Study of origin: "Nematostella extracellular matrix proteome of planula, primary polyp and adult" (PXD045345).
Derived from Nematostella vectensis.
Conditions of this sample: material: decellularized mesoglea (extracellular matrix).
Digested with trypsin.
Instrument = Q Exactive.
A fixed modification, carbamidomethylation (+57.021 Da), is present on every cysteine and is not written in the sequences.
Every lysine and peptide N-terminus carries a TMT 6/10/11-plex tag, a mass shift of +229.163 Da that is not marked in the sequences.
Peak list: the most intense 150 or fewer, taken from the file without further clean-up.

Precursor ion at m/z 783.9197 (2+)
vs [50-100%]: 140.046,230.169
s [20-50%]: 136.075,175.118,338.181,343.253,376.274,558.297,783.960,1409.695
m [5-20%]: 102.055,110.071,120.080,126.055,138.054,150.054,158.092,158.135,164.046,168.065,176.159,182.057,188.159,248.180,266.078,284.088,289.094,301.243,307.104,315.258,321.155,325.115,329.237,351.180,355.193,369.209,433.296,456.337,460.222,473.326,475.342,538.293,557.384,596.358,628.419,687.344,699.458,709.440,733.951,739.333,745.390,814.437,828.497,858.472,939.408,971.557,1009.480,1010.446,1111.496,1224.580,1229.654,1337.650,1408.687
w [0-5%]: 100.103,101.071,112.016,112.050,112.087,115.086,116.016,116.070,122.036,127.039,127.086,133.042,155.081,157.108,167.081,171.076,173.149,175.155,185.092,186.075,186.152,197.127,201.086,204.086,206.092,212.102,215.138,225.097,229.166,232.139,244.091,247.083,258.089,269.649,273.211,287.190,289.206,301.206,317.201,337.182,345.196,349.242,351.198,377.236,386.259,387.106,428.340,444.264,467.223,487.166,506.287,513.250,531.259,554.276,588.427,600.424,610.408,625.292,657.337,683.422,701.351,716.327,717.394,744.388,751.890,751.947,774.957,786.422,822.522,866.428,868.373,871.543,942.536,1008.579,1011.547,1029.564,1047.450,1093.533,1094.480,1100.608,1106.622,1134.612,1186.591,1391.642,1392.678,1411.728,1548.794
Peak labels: 230.17 tag ion; 343.25 b1; 175.12 y1; 136.08 imm(Y); 338.18 y2; 1224.58 y11; 1111.50 y10; 315.26 a1; 456.34 b2; 699.46 b5; 739.33 y6; 628.42 b4; 102.06 imm(E); 1010.45 y9; 557.38 b3; 828.50 b6; 321.16 y2-NH3; 158.09 y1-NH3; 1229.65 b10; 939.41 y8; 942.54 b7; 112.09 imm(R-NH3); 1029.56 b8; 428.34 a2; 1100.61 b9; 868.37 y7; 625.29 y5; 157.11 y1-H2O; 610.41 b4-H2O; 600.42 a4; 467.22 y3
Ranked matches:
1) LITAAENSAEYR: 0.99
Precursor error: -0.2 ppm
Share of listed intensity explained: 33%
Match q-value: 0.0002